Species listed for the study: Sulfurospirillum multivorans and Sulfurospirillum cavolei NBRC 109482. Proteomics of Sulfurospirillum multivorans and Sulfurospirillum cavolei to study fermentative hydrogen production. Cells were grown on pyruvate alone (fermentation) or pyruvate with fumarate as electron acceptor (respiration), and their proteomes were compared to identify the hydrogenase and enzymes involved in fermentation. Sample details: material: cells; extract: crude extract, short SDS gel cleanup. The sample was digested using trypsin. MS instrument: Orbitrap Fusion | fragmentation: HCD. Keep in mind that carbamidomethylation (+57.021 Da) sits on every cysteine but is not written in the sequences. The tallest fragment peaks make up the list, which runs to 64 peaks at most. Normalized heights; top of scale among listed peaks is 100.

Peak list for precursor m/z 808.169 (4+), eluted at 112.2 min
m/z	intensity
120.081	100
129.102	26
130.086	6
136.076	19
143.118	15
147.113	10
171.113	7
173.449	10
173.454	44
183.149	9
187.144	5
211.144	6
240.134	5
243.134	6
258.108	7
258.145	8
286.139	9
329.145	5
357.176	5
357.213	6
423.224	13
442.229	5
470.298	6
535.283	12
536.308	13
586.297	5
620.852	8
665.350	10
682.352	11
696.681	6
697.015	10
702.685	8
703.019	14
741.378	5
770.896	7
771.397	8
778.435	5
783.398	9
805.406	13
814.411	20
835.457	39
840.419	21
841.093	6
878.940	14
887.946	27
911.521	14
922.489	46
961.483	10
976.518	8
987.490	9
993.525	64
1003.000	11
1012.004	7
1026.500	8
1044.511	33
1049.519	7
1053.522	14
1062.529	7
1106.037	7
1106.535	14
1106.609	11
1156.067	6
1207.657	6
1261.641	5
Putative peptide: KEVIAEQIKNEEESFFTTIASGLELFEK
Estimated confidence: firm, 99%
Elemental formula: C146H229N33O49 | Calculated monoisotopic mass: 3228.6442 Da | Cleavages seen: 18 of 27 | Protein: Alanine--tRNA ligase (alaS, A0AA86AMV1) | Position in protein: 339-366 | Protein's organism: Sulfurospirillum multivorans | Observed mass: 3228.647 Da
Peak labels: 147.113 [y1], 423.224 [y3], 536.308 [y4], 665.350 [y5], 778.435 [y6], 835.457 [y7], 922.489 [y8], 993.525 [y9], 1106.609 [y10], 1207.657 [y11], 258.145 [b2], 357.213 [b3], 470.298 [b4], 911.521 [b8], 770.896 [b13++], 814.411 [b14++], 887.946 [b15++], 961.483 [b16++], 1012.004 [b17++], 1062.529 [b18++], 129.102 [y1-H2O], 130.086 [y1-NH3], 240.134 [b2-H2O], 805.406 [b14-H2O++], 878.940 [b15-H2O++], 1003.000 [b17-H2O++], 1053.522 [b18-H2O++], 143.118 [GL-CO internal], 171.113 [GL internal], 243.134 [LE internal], 258.108 [EQ internal], 329.145 [AEQ internal], 442.229 [IAEQ internal], 120.081 [immonium F], 771.397 [b13++ isotope]